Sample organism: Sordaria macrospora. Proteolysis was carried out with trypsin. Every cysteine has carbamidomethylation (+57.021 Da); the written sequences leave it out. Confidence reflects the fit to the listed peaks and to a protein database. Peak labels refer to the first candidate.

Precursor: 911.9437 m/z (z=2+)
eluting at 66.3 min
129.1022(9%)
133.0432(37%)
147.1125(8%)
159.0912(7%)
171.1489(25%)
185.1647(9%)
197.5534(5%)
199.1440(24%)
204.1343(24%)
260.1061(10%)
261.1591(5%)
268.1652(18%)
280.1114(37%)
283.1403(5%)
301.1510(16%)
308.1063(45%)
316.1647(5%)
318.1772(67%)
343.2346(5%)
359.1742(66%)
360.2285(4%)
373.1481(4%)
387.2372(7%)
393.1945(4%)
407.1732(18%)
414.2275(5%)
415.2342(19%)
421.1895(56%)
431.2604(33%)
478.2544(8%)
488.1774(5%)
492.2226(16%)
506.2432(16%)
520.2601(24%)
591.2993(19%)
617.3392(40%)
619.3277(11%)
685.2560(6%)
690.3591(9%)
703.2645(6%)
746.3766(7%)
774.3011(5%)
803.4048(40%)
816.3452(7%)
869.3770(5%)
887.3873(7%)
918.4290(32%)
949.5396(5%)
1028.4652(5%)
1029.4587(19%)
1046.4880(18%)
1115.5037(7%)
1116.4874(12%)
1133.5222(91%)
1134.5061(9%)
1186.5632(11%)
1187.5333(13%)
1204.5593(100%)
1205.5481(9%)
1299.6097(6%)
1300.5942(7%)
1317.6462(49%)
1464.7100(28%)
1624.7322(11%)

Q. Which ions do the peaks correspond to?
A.
147.1125 → y1
204.1343 → y2
318.1772 → y3
431.2604 → y4
617.3392 → y5
746.3766 → y6
803.4048 → y7
918.4290 → y8
1046.4880 → y9
1133.5222 → y10
1204.5593 → y11
1317.6462 → y12
1464.7100 → y13
1624.7322 → y14
199.1440 → b2
359.1742 → b3
506.2432 → b4
619.3277 → b5
690.3591 → b6
129.1022 → y1-H2O
301.1510 → y3-NH3
1029.4587 → y9-NH3
1115.5037 → y10-H2O
1116.4874 → y10-NH3
1187.5333 → y11-NH3
171.1489 → a2
260.1061 → internal VC
261.1591 → internal FL
280.1114 → internal CF-CO
308.1063 → internal CF
373.1481 → internal GEW
407.1732 → internal VCF
421.1895 → internal CFL
488.1774 → internal DGEW
520.2601 → internal VCFL
133.0432 → immonium C(cam)
159.0912 → immonium W

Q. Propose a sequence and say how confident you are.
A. {"VVCFLASQDGEWINGK": "99%"}

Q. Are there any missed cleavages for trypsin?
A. None were missed.